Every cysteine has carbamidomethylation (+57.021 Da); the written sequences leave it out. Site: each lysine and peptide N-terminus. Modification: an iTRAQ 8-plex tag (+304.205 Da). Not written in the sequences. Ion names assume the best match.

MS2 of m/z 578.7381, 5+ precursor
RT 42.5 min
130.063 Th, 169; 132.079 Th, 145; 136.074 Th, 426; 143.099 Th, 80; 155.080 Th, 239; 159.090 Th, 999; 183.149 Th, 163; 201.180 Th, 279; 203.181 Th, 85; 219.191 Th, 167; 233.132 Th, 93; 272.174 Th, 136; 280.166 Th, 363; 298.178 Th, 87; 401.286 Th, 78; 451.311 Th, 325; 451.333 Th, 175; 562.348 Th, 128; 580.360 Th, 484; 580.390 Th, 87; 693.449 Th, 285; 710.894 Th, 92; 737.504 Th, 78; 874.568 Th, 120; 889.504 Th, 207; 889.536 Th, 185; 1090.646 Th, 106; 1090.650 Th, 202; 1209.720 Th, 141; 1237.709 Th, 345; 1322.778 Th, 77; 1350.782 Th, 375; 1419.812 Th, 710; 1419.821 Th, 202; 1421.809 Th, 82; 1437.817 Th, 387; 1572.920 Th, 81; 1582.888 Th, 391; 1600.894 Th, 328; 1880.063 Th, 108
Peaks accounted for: {"451.311": "y_1", "580.360": "y_2", "693.449": "y_3", "737.504": "b_1", "874.568": "b_2", "1090.646": "b_4", "1237.709": "b_5", "1350.782": "b_6", "1437.817": "b_7", "1600.894": "b_8", "562.348": "y_2-H2O", "1419.821": "b_7-H2O", "710.894": "b_7-NH3++", "1582.888": "b_8-H2O", "1880.063": "b_11-H2O", "1209.720": "a_5", "136.074": "imm. Y", "159.090": "imm. W"}
Potential peptides: {"KHSEFISYPISLWIEK": "99%"}
PTMs: only the fixed ones
Chemical formula: C116[13C]21H213N30[15N]3O34
Calculated mass: 2888.6568 Da
Intensity explained: 58%

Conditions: The sample under study is from Arachis hypogaea. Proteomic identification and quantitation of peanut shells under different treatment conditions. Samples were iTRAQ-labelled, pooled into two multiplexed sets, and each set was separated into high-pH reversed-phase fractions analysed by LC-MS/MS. iTRAQ-labelled peptides pooled, fractionated by high-pH (pH 9.8) reversed-phase HPLC on a Prominence system, fractions analysed on a TripleTOF 5600. Conditions of this sample: run type: fraction series; material: shell; extract: high-pH reversed-phase peptide fraction; itraq channels: mixed treatment conditions. The proteins had been digested by trypsin. The instrument in this experiment was TripleTOF 5600.